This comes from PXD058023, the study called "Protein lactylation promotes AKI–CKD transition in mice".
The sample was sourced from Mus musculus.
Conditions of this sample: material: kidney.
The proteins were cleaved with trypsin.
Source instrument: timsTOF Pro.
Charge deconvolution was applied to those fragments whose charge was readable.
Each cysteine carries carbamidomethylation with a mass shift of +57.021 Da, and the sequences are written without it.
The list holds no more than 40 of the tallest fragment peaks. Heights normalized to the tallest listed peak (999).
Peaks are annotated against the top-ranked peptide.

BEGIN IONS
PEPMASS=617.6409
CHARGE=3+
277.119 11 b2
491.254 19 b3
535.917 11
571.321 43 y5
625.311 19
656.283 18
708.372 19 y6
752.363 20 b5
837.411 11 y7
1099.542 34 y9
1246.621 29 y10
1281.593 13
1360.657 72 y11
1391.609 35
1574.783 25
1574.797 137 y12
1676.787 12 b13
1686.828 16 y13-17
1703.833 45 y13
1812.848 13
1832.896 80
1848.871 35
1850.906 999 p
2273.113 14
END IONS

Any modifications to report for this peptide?
Yes: hydroxyisobutyrylation on K3.

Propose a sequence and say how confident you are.
FEK[+86.0368]NFYVEHPEVAR (90%)

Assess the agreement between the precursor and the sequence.
Theoretical m/z = 617.6406, thus error = +0.5 ppm.

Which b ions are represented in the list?
b2, b3, b5 and b13.